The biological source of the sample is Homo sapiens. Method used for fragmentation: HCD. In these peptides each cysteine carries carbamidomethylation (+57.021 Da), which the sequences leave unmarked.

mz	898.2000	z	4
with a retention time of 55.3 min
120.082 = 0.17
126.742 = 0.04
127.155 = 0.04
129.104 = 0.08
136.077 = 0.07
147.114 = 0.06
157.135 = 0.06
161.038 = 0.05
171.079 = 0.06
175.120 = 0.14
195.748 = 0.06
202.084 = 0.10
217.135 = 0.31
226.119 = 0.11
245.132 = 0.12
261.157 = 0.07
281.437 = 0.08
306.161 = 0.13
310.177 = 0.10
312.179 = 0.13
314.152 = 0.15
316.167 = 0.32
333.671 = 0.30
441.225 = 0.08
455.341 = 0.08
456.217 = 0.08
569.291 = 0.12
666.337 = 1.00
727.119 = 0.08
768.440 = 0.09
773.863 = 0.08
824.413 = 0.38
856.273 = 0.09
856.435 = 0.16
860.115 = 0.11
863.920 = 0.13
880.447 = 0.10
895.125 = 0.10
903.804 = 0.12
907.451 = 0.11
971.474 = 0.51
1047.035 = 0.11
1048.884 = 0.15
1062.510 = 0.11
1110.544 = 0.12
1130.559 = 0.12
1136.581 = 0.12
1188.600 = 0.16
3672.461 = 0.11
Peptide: GSPFAIVITQQHQIHRSCTVNIMFGTPQEHR
Est. probability: 0.60
Fragment ions:
ion	m/z
imm. F	120.082
y1	175.120
y2	312.179
int(PFA)	316.167
y5²⁺	333.671
y3	441.225
y4	569.291
y5	666.337
y7	824.413
y8	971.474